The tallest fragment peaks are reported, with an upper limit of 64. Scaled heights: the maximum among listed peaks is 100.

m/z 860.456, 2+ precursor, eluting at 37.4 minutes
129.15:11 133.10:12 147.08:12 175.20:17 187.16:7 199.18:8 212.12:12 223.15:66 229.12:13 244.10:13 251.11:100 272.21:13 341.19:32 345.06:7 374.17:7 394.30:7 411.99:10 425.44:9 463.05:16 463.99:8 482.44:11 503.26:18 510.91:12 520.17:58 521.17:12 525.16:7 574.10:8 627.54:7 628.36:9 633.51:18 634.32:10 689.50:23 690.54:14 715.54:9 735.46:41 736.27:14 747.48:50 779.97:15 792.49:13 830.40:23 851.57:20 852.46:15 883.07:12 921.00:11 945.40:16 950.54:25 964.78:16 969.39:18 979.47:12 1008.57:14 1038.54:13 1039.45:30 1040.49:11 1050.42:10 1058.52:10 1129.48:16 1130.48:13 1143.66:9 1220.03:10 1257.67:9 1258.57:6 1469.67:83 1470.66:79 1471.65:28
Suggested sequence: HLPDKAIDVIDEAGAR
Est. probability: 99%
PTMs: none; Elemental formula: C74H122N22O25; Calculated mass: 1718.8951 Da; Bond coverage: 9 of 15; Measured neutral mass: 1718.897 Da; Residues the ladder does not order: H1-L2, P3-D4, V9-D11, A13-A15
Fragment ions: 175.20 -> y1, 374.17 -> y4, 503.26 -> y5, 830.40 -> y8, 945.40 -> y9, 1058.52 -> y10, 1129.48 -> y11, 1257.67 -> y12, 1469.67 -> y14, 735.46 -> y14++, 251.11 -> b2, 463.05 -> b4, 229.12 -> y2-NH3, 574.10 -> b5-NH3, 223.15 -> a2, 747.48 -> a7, 851.57 -> p-H2O++, 1130.48 -> y11 iso1, 1258.57 -> y12 iso1, 1470.66 -> y14 iso1

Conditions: Peptides were produced with trypsin as the protease. Acquired on Orbitrap Fusion with HCD. Fragment tolerance: 0.5 m/z.